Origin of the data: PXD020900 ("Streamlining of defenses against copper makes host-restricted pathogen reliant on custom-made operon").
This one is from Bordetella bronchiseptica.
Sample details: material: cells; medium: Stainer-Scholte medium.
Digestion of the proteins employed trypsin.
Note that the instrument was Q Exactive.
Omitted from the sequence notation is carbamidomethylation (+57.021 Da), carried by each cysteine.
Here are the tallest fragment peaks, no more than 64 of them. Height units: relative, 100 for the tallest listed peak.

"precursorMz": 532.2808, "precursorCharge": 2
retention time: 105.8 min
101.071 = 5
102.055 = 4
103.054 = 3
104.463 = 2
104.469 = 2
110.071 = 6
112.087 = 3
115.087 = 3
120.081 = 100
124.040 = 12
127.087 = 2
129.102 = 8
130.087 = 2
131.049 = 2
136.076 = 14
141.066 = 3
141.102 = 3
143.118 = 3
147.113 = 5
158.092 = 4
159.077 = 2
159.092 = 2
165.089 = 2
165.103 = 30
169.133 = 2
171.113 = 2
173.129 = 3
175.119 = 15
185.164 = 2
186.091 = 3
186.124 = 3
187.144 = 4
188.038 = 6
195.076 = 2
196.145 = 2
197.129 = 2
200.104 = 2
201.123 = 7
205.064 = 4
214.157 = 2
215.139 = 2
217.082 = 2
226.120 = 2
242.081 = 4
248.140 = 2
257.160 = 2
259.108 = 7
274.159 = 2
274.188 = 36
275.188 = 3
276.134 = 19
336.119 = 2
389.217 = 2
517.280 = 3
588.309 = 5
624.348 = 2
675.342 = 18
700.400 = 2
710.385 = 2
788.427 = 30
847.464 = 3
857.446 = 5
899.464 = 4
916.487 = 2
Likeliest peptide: FQLSAQDVR [99%]
Calculated mass: 1062.5458 Da
Mass error: +1.2 ppm
Share of listed intensity explained: 62%
Protein match: Aminotransferase (L490_1143, A0ABR4R914)
Location: 150-158
Residues the ladder does not order: none
What each peak is: 120.08 (imm. F) | 274.19 (y2) | 788.43 (y7) | 276.13 (b2) | 675.34 (b6) | 175.12 (y1) | 259.11 (b2-NH3) | 201.12 (internal-LS) | 101.07 (imm. Q) | 588.31 (y5) | 899.46 (y8-NH3) | 158.09 (y1-NH3) | 141.07 (internal-SA-H2O) | 517.28 (y4) | 112.09 (imm. R-NH3) | 173.13 (internal-LS-CO) | 389.22 (b3) | 257.16 (y2-NH3) | 200.10 (internal-AQ) | 916.49 (y8) | 248.14 (a2) | 159.08 (internal-SA)